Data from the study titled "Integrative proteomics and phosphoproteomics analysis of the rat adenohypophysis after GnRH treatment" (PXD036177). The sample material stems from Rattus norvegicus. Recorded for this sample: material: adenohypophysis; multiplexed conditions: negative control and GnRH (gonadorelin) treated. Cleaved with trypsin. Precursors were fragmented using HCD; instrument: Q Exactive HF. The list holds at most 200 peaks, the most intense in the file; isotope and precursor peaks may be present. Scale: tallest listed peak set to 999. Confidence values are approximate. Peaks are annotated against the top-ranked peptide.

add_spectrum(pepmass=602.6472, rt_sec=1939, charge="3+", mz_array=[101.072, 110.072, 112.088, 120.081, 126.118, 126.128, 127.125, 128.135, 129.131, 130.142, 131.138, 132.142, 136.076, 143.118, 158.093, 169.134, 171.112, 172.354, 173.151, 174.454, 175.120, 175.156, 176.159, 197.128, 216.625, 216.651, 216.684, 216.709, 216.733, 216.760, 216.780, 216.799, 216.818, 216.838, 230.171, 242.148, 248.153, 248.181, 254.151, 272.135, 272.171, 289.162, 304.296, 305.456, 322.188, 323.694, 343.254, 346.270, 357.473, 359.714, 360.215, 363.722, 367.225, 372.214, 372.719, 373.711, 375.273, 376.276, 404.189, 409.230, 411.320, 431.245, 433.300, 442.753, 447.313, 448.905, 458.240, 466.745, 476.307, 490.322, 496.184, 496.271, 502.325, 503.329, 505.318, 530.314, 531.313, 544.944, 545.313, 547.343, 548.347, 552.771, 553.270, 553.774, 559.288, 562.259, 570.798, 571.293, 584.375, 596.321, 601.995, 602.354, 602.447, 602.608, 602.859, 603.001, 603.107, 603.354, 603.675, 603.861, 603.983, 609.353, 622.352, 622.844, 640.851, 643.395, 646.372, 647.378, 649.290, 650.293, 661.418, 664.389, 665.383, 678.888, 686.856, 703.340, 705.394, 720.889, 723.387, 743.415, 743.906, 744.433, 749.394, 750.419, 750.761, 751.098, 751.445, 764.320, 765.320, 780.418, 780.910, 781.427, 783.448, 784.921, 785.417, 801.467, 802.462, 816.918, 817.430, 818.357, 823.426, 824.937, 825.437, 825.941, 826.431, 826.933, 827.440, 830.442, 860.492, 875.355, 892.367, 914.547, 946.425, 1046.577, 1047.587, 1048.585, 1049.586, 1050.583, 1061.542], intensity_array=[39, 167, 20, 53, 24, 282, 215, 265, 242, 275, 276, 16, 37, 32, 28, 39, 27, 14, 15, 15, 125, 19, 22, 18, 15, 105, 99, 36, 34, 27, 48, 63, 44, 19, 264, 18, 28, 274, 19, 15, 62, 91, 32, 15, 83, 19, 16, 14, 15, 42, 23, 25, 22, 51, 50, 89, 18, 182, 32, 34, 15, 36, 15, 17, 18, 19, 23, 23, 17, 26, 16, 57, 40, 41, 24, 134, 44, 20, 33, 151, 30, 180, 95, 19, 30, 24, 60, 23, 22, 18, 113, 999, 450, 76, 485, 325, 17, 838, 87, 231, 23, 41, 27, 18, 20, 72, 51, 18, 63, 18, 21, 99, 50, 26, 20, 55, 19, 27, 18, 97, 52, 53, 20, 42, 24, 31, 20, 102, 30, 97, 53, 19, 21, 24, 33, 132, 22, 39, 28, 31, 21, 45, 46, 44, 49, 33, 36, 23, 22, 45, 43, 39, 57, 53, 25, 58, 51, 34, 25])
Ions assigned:
Q immonium 101.072
R-NH3 immonium 112.088
reporter ion 126.118
reporter ion 126.128
reporter ion 127.125
reporter ion 128.135
reporter ion 129.131
reporter ion 130.142
reporter ion 131.138
reporter ion+i 132.142
y1-NH3 158.093
y1 175.120
whole tag 230.171
y2-NH3 272.135
y2 289.162
y3 404.189
b2 431.245
a3 502.325
b3 530.314
b3+i 531.313
y5 562.259
b4 643.395
y6 649.290
y6+i 650.293
y7 764.320
y7+i 765.320
b6-H2O 783.448
b6 801.467
y8-NH3 875.355
y8 892.367
b7 914.547
Match: [+229.1629]-SNVLTGLQDSSADNR (high, 99%)
Error: +4.4 ppm
Source protein: Chromobox 4 (Cbx4, A0A8I6ACN6)
Location: 90-104